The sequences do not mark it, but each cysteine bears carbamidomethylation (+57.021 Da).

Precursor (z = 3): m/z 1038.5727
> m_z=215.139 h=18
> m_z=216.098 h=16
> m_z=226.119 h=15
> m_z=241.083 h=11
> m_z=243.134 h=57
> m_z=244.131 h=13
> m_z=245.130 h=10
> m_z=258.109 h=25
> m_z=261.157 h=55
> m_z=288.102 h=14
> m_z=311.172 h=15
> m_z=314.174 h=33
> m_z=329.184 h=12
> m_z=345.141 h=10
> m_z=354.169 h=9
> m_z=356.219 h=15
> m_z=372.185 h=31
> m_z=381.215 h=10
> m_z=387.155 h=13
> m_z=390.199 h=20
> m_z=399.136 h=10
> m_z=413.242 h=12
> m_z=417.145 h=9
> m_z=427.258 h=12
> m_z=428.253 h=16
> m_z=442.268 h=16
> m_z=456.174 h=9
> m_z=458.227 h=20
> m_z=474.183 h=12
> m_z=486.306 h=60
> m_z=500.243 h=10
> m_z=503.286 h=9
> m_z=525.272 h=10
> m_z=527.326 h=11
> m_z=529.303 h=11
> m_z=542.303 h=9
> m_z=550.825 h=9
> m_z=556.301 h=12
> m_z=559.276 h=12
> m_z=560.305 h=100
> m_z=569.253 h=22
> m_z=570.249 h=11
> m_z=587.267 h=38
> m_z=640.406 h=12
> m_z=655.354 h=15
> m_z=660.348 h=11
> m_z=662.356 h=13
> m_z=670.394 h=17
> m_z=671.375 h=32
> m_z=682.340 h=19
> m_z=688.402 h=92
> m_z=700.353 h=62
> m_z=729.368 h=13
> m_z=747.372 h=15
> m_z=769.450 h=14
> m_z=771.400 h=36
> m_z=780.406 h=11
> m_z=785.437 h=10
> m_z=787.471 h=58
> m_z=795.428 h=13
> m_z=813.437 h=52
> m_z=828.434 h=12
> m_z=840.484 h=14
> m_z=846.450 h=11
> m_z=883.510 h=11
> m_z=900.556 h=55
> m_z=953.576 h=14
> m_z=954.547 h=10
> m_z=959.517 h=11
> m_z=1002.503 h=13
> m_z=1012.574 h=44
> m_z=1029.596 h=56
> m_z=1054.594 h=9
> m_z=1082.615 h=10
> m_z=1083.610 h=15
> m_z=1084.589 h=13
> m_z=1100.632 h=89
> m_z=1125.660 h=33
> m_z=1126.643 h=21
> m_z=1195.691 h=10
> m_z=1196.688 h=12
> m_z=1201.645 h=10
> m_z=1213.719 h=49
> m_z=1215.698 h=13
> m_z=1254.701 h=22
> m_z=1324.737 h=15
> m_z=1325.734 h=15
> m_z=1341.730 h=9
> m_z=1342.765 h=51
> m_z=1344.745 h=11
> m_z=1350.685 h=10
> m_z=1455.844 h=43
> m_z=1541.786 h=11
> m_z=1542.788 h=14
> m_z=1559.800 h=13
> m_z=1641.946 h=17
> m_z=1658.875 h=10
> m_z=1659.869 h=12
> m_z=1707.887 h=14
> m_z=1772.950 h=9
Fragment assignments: 261.16 (y2 +NK) | 390.20 (y3 +E) | 503.29 (y4 +L) | 560.31 (y5 +G) | 688.40 (y6 +K) | 787.47 (y7 +V) | 900.56 (y8 +L) | 1029.60 (y9 +E) | 1100.63 (y10 +A) | 550.83 (y10^2+) | 1213.72 (y11 +L) | 1342.77 (y12 +E) | 1455.84 (y13 +L) | 1641.95 (y15 +SV) | 329.18 (b3 +LSQ) | 458.23 (b4 +E) | 587.27 (b5 +E) | 700.35 (b6 +L) | 813.44 (b7 +I) | 1012.57 (b9 +KA) | 1125.66 (b10 +I) | 1254.70 (b11 +E) | 1341.73 (b12 +S) | 671.38 (b12^2+) | 1559.80 (b14 +MS) | 780.41 (b14^2+) | 1658.88 (b15 +V) | 244.13 (y2-17) | 372.19 (y3-18) | 670.39 (y6-18) | 769.45 (y7-18) | 442.27 (y8-17^2+) | 1082.62 (y10-18) | 1083.61 (y10-17) | 1196.69 (y11-17) | 1324.74 (y12-18) | 1325.73 (y12-17) | 311.17 (b3-18) | 569.25 (b5-18) | 570.25 (b5-17) | 682.34 (b6-18) | 795.43 (b7-18) | 662.36 (b12-18^2+) | 1541.79 (b14-18) | 1542.79 (b14-17) | 771.40 (b14-18^2+) | 559.28 (a5) | 215.14 (int. EL-28) | 216.10 (int. SQ) | 243.13 (int. EL) | 258.11 (int. QE) | 314.17 (int. AIE) | 345.14 (int. SQE) | 356.22 (int. ELI) | 387.16 (int. QEE) | 413.24 (int. AELV) | 427.26 (int. LELA) | 428.25 (int. KGLE) | 474.18 (int. SQEE) | 1659.87 (b15 isotope)
First choice: LSQEELIKAIESMSVLELAELVKGLENK [99%]
Formula: C137H237N33O46S
Calculated monoisotopic mass: 3112.6941 Da
Error: +0.7 ppm
Matched intensity: 76%
Cleavages seen: 23 of 27
From protein: Multifunctional fusion protein (rplJL, A0A0K2G9H7)
Taxon: Nitrospira moscoviensis
Order not shown by the fragments: L1-Q3, K8-A9, N27-K28

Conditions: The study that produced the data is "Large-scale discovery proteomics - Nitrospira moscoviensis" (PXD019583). Origin (species): Nitrospira moscoviensis. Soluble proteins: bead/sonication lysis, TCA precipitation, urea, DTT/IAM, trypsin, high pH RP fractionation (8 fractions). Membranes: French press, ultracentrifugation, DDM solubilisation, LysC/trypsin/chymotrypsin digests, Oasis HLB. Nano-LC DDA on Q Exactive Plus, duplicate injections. Cleavage enzyme: trypsin.